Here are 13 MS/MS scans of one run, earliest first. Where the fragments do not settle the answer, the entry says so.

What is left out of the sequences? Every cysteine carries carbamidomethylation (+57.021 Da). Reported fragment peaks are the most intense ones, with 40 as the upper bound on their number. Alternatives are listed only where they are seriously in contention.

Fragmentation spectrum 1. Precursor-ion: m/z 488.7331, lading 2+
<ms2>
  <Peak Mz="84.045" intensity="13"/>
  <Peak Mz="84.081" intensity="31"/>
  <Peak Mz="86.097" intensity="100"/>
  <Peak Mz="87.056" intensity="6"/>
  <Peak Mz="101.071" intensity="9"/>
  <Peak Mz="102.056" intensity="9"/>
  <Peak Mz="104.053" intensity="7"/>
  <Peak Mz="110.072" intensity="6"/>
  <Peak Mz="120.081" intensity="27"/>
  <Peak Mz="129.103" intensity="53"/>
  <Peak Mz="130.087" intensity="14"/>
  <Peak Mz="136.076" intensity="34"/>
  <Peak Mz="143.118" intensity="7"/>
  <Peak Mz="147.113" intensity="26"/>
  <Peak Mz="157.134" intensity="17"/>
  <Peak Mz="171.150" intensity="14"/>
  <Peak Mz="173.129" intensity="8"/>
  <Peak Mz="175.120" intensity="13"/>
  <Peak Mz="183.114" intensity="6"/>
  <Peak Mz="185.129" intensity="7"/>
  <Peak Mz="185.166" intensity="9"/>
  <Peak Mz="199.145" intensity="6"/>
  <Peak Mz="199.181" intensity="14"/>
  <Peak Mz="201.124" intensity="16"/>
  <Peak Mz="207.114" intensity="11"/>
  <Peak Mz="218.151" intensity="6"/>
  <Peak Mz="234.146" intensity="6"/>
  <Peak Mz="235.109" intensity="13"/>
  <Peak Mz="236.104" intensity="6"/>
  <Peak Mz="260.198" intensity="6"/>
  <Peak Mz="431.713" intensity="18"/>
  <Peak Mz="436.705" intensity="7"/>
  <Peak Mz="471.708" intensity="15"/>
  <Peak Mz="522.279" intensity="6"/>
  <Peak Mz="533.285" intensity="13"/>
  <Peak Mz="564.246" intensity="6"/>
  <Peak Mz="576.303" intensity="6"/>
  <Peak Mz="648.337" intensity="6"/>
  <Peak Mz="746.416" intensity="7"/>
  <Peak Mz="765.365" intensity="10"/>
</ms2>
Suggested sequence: QADEDALSK (fair)
Fragment annotation:
84.045	immonium E-H2O
84.081	immonium K-NH3
86.097	immonium L/I
101.071	a1
102.056	immonium E
129.103	y1-H2O
130.087	y1-NH3
147.113	y1
201.124	y4-NH3++
234.146	y2
533.285	y5

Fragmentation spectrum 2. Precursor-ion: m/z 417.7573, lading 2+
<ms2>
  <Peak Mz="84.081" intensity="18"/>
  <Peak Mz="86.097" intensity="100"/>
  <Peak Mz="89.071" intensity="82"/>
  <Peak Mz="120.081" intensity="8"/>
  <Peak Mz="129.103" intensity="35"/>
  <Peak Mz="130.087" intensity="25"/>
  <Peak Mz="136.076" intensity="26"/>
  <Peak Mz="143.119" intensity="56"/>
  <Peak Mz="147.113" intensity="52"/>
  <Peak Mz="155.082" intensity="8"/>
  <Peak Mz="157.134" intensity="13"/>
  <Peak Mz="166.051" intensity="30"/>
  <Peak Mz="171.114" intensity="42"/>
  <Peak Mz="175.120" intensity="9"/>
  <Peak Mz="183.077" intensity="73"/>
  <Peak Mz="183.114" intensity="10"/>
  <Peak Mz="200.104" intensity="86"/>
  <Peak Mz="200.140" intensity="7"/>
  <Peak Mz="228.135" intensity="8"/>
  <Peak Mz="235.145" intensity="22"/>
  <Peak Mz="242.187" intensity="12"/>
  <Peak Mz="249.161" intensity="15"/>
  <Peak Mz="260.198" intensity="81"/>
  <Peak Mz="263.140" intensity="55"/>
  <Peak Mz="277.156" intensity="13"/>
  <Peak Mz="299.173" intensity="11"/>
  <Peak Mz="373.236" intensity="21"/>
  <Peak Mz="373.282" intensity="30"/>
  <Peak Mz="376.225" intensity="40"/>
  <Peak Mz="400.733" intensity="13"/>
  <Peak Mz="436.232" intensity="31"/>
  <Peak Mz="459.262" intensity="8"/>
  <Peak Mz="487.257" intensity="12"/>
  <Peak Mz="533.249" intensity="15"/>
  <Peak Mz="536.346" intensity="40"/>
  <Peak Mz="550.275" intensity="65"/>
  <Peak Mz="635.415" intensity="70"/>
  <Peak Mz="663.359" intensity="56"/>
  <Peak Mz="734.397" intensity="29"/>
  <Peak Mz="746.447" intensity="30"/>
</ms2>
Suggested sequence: AQVYILK (good)
Fragment annotation:
84.081	immonium K-NH3
86.097	immonium L/I
129.103	y1-H2O
130.087	y1-NH3
136.076	immonium Y
147.113	y1
183.077	b2-NH3
200.104	b2
200.140	QV-CO internal
228.135	QV internal
235.145	VY-CO internal
242.187	y2-H2O
249.161	YI-CO internal
260.198	y2
263.140	VY internal
277.156	YI internal
299.173	b3
373.282	y3
376.225	VYI internal
536.346	y4
635.415	y5
746.447	y6-NH3

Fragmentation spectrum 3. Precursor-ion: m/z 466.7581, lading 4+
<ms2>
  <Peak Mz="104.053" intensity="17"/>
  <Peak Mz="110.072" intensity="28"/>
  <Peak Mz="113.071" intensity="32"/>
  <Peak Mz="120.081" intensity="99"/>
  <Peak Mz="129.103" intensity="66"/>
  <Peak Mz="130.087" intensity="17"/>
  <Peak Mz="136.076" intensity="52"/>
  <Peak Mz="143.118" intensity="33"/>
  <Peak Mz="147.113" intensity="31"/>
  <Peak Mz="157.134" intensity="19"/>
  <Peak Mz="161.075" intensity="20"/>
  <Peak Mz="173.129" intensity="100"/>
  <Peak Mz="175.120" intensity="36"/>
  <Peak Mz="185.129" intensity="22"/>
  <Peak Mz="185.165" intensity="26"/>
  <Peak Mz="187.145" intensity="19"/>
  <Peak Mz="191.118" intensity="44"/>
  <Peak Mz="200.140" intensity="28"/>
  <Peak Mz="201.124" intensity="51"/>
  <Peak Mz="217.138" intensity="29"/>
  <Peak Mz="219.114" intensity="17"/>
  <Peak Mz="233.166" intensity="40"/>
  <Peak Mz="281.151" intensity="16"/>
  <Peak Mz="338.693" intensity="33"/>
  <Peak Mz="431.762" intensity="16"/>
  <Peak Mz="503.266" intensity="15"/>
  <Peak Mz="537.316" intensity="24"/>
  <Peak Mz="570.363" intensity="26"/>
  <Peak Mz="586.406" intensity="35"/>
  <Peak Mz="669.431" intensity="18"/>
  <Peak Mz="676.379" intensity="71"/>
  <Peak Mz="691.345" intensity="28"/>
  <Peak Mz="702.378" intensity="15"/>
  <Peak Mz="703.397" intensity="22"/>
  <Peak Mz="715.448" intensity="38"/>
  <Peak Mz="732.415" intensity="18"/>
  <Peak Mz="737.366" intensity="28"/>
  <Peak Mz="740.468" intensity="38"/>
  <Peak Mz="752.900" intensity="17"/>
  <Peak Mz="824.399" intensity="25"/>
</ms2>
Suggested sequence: FIVTGDKGTQCAVALKR (fair)
Fragment annotation:
120.081	immonium F
175.120	y1
200.140	y3-NH3++
233.166	a2
586.406	y5
702.378	y13++
752.900	y14++

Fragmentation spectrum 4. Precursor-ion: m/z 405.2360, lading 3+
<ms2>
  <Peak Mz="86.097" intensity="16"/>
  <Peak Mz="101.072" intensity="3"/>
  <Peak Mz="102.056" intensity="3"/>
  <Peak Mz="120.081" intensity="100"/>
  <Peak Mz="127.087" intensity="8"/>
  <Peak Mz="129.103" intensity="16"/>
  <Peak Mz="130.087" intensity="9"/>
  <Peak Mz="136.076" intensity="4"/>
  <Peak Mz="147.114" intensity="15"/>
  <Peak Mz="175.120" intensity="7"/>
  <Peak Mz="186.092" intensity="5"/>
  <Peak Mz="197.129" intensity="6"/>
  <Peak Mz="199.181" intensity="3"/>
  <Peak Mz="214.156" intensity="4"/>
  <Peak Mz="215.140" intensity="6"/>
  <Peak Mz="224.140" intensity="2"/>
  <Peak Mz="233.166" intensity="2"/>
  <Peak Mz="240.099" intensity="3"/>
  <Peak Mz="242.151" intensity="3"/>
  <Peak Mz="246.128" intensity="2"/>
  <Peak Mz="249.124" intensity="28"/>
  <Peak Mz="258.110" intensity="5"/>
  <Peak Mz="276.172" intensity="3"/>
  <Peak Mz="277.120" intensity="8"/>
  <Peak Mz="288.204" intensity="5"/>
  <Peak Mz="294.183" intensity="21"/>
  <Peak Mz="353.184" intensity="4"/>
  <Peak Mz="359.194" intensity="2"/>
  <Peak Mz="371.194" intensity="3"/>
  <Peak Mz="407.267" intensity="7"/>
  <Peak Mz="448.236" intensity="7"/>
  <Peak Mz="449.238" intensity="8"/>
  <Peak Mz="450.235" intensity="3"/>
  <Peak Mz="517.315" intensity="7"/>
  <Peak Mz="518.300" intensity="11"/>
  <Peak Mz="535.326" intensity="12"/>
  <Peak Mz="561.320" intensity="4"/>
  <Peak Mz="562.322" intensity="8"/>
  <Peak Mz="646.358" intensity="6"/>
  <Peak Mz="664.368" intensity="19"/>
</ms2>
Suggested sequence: QEIHIYIGIK (tentative)
Fragment annotation:
86.097	immonium L/I
101.072	a1
102.056	immonium E
129.103	y1-H2O
130.087	y1-NH3
136.076	immonium Y
147.114	y1
240.099	b2-H2O
258.110	b2
353.184	b3-H2O
371.194	b3
449.238	b7++

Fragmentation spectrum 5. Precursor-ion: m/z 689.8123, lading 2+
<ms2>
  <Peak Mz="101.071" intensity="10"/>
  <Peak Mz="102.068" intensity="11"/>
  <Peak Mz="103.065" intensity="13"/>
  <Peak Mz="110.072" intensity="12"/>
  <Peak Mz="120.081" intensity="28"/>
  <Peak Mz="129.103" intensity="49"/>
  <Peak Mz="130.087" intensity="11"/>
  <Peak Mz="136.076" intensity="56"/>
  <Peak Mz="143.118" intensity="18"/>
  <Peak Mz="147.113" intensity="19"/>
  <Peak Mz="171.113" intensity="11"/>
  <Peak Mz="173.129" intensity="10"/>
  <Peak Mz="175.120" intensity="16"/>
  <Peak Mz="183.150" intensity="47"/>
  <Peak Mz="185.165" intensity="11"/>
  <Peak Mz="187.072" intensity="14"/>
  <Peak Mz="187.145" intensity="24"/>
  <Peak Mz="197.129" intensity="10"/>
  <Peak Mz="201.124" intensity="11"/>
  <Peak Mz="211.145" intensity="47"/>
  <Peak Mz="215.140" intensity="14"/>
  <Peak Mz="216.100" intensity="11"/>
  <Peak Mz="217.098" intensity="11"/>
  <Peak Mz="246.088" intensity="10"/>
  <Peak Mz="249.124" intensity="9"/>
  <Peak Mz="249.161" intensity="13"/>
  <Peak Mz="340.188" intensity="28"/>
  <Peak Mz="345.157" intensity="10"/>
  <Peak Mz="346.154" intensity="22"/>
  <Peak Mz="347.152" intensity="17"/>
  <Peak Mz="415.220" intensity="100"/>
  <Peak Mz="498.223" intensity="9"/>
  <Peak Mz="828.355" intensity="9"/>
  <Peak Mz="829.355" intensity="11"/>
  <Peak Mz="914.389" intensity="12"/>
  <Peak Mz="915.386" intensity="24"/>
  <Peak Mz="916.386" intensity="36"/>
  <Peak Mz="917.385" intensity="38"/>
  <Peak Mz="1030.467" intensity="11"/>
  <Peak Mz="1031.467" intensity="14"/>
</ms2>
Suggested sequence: none found

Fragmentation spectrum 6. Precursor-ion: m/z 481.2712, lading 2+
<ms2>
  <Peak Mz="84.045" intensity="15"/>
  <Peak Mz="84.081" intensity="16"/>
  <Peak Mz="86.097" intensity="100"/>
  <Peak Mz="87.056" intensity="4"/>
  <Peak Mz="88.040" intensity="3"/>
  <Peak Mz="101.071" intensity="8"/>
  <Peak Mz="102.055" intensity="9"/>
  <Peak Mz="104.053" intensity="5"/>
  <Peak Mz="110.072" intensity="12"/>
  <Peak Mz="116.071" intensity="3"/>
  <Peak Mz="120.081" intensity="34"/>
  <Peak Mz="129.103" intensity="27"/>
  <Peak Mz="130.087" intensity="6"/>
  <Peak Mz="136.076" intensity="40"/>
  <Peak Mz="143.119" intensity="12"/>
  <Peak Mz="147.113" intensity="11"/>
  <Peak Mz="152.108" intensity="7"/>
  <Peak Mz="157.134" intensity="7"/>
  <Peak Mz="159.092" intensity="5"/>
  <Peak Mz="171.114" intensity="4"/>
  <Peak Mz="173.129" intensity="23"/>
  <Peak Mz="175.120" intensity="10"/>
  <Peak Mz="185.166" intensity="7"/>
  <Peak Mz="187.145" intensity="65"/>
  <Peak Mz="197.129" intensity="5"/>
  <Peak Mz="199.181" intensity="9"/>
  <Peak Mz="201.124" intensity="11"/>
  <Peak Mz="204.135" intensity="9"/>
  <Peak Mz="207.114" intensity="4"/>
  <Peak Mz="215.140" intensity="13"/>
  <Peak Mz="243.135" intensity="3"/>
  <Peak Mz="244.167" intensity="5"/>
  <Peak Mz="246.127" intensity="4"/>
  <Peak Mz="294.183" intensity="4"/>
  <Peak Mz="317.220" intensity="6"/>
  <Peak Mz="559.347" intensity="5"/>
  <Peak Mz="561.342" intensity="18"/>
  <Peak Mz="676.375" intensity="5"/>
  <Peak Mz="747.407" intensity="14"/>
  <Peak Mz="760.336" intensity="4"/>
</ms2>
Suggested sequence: TIADPFIGK (good)
Fragment annotation:
84.081	immonium K-NH3
86.097	immonium L/I
88.040	immonium D
120.081	immonium F
129.103	y1-H2O
130.087	y1-NH3
143.119	IG-CO internal
147.113	y1
171.114	IG internal
187.145	a2
197.129	b2-H2O
204.135	y2
215.140	b2
317.220	y3
561.342	y5
676.375	y6
747.407	y7

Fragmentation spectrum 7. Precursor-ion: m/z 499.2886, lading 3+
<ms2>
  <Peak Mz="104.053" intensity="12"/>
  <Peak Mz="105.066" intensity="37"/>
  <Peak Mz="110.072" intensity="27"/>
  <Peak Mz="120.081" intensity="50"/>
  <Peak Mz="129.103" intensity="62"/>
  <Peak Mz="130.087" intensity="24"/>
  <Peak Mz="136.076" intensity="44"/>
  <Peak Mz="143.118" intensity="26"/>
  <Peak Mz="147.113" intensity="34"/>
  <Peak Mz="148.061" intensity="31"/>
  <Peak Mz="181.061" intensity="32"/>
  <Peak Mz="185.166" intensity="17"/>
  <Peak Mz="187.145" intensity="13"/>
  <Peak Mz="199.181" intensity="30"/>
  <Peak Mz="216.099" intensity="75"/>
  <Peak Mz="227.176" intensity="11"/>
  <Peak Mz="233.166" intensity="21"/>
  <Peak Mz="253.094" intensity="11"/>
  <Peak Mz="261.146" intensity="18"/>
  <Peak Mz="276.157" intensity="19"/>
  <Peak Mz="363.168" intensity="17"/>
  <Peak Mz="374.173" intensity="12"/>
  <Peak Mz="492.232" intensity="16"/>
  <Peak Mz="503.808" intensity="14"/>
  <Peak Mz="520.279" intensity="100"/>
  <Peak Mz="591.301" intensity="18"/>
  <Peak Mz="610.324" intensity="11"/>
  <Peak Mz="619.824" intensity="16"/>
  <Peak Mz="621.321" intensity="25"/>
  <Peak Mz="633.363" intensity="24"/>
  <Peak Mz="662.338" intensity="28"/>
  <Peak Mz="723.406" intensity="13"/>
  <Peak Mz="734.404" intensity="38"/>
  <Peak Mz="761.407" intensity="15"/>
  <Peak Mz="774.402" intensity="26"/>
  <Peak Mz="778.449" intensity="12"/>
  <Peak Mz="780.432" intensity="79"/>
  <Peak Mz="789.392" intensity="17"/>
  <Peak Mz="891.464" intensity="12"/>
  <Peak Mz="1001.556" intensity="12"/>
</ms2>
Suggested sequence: IFQAIATIEYAKK (speculative)
Fragment annotation:
120.081	immonium F
129.103	y1-H2O
130.087	y1-NH3
136.076	immonium Y
147.113	y1
233.166	a2
621.321	y5-NH3
734.404	y6-NH3
Apparently also in the isolation window: SQFLPFEK (2+, m/z 498.26): b2 216.099, y2 276.157, b3 363.168, y4 520.279, y5 633.363, y6 780.432

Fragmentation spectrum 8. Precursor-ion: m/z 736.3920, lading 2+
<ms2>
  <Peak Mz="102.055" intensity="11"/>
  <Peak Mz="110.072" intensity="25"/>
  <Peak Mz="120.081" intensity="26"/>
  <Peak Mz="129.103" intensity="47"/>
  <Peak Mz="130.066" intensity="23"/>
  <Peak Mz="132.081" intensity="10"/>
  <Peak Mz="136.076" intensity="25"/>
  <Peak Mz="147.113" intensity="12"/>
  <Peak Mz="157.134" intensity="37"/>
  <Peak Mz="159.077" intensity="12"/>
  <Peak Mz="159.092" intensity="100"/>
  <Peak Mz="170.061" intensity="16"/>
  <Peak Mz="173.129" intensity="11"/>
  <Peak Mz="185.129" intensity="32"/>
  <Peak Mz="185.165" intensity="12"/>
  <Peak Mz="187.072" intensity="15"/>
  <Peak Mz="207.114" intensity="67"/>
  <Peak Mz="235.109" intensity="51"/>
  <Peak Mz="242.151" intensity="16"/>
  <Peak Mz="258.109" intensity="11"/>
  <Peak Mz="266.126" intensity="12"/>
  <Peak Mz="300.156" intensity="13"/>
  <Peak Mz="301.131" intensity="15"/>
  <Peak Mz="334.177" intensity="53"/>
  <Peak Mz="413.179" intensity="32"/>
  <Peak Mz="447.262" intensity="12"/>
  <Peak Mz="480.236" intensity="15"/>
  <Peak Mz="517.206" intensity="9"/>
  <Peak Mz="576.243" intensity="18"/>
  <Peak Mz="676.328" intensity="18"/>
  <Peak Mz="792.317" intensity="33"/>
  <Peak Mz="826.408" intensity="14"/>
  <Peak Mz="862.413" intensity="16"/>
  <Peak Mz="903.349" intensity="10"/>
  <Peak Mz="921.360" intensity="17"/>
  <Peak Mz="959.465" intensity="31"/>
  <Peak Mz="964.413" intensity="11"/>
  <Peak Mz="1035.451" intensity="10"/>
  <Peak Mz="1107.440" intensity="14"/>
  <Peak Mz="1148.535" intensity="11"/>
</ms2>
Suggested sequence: not identified

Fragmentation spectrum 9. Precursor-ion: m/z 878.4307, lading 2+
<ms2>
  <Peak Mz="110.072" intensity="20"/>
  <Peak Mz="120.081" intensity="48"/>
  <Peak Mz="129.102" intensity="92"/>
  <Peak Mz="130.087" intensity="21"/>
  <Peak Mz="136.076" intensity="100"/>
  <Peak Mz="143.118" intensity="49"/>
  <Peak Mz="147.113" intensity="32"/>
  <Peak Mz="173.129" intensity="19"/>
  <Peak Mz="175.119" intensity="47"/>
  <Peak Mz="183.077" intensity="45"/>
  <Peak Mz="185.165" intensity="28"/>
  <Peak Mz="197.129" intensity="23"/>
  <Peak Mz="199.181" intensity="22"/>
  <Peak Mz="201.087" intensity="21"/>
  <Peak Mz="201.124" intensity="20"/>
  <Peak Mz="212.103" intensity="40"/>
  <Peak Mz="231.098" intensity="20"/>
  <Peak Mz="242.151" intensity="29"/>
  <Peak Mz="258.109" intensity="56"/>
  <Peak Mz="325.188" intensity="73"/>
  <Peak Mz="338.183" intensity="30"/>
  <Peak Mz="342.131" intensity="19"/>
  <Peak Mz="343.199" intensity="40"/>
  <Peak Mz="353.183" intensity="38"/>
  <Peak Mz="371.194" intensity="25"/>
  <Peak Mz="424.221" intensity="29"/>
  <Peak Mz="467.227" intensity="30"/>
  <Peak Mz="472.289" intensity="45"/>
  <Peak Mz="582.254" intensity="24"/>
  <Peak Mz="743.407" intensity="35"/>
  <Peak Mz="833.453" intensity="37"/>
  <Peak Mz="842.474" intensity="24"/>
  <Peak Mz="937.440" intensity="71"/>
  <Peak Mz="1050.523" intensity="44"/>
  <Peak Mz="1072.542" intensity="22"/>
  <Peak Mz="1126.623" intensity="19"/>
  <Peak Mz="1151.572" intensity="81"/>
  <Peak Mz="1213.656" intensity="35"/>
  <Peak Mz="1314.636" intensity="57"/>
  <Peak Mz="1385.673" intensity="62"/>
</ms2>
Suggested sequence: unknown

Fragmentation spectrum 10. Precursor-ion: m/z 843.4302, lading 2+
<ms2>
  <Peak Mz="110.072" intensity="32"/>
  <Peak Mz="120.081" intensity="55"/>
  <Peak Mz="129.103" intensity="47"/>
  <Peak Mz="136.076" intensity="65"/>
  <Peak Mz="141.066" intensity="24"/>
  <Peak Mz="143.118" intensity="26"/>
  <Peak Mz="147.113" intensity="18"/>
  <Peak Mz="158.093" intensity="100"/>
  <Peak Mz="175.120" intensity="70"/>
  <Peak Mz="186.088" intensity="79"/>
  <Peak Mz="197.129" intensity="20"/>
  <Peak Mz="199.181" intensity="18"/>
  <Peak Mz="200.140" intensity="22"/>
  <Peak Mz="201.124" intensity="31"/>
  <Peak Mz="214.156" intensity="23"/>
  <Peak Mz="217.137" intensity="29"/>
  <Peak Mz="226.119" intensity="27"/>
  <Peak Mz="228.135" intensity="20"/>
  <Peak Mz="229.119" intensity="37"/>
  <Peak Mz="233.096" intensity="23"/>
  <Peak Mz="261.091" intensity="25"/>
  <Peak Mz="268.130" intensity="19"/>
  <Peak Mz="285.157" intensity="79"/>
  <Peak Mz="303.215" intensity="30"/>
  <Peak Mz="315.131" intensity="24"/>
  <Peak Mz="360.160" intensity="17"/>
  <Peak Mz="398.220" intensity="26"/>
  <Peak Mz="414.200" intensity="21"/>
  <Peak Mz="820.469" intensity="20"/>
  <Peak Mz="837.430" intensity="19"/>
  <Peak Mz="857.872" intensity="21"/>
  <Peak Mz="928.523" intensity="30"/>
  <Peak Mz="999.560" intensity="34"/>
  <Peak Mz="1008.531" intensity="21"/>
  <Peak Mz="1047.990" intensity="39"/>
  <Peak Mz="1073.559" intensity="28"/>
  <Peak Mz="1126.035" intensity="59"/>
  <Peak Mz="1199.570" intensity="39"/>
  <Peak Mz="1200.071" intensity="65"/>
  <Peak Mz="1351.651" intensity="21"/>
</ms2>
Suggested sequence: unidentified

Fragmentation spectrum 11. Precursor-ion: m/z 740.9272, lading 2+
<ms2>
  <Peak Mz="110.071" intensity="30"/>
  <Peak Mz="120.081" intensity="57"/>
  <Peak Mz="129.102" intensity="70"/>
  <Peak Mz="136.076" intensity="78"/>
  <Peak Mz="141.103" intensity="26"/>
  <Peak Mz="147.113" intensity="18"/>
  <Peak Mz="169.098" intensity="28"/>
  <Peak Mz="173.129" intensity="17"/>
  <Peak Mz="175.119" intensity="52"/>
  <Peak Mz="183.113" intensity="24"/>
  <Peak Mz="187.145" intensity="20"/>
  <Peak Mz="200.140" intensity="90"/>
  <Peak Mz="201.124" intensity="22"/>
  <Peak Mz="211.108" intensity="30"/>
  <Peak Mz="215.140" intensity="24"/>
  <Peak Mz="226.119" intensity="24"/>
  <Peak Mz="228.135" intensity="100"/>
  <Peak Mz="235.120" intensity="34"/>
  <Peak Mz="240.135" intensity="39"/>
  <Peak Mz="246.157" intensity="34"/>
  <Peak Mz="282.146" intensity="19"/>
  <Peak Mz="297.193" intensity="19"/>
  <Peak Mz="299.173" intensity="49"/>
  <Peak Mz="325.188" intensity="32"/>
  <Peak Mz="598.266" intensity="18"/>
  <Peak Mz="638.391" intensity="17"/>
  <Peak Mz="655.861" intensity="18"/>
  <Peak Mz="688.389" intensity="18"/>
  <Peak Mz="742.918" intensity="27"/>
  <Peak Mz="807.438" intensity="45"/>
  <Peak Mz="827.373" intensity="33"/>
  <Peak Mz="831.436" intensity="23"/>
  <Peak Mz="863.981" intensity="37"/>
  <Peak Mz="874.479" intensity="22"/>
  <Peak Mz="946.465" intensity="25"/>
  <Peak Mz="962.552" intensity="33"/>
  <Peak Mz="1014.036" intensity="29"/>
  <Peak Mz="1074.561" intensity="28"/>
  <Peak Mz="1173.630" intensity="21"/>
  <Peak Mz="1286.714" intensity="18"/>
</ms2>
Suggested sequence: none found

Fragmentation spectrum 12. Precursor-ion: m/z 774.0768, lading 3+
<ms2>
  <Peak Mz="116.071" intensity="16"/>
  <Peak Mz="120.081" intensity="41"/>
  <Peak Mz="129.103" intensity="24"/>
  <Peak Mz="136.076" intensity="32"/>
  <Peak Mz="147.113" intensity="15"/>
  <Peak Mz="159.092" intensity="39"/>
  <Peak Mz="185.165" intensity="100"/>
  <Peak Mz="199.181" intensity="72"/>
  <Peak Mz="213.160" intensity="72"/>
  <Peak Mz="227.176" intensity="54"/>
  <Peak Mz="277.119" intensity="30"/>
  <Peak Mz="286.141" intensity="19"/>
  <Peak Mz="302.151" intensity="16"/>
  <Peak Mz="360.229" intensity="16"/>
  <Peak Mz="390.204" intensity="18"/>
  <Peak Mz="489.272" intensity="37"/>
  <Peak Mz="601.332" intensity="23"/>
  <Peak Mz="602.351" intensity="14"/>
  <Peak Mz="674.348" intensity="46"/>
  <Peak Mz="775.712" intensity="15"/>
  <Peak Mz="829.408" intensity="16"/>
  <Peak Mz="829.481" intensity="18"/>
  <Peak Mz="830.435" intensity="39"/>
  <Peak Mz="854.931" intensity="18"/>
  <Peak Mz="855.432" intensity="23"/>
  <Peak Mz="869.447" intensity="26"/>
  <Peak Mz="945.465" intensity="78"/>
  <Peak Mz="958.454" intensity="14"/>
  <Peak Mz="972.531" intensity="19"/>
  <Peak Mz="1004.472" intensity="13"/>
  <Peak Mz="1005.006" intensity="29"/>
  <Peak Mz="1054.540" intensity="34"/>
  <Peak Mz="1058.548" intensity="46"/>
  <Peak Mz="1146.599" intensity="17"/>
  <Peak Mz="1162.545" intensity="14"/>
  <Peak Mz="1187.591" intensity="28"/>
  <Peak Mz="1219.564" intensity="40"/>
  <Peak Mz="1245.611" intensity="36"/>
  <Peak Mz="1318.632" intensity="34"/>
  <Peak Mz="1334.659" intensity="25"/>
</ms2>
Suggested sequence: LLEYGAIKLVTDENGNEKWK (tentative)
Fragment annotation:
129.103	y1-H2O
136.076	immonium Y
147.113	y1
159.092	immonium W
199.181	a2
227.176	b2
1004.472	y8
Apparently also in the isolation window: LIVGGFEGVYEFSK (2+, m/z 772.90): y7 829.408, y8 958.454, y10 1162.545, y11 1219.564, y12 1318.632

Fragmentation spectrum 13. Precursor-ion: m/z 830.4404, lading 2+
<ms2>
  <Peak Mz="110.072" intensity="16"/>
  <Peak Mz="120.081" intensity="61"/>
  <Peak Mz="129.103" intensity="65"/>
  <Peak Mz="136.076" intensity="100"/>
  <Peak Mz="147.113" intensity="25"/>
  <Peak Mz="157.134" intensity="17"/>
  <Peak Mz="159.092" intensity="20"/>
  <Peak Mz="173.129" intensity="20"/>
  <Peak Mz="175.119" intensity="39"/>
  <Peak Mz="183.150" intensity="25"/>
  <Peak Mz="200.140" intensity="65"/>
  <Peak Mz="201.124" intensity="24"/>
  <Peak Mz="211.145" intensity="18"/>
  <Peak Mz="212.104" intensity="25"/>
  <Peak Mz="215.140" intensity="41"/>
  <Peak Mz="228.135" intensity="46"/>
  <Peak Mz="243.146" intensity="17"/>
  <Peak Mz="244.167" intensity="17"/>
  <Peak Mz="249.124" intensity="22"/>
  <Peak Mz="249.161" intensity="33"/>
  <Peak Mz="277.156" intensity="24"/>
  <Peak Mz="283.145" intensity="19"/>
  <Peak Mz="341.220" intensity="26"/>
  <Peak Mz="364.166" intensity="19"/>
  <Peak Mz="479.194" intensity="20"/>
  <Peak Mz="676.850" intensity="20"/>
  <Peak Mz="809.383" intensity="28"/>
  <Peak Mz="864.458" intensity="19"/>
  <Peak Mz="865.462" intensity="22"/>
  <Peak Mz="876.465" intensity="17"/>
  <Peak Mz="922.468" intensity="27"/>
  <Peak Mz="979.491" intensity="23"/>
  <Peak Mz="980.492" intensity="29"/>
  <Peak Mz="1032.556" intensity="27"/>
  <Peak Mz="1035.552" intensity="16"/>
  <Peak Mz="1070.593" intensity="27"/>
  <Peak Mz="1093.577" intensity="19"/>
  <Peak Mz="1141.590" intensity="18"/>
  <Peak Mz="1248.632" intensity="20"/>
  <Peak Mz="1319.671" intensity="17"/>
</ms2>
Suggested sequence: no confident match

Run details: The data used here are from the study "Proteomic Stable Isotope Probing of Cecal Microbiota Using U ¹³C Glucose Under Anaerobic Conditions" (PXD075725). Proteomic stable isotope probing was used to identify active members of mouse cecal microbiota that assimilate carbon from glucose. Cecal microbiota were incubated anaerobically in deoxygenated M9 medium with 100% U-13C glucose, and proteins were analysed by metaproteomics to measure 13C incorporation. Proteins extracted from anaerobic cultures, FASP trypsin digestion (30 kDa filters), desalted; 1 µg peptides on XSelect CSH C18 nanoLC, 90 min gradient, Orbitrap Fusion DDA, HCD MS2 at 30,000 resolution, 5 m/z isolation window. Conditions of this sample: organism: mouse cecal microbiota; treatment: 100% U-13C glucose labelling; medium: deoxygenated M9 medium with 0.3 g/L sodium thioglycolate; setting: anaerobic incubation. Protease: trypsin. Acquired on Orbitrap Fusion Lumos with HCD.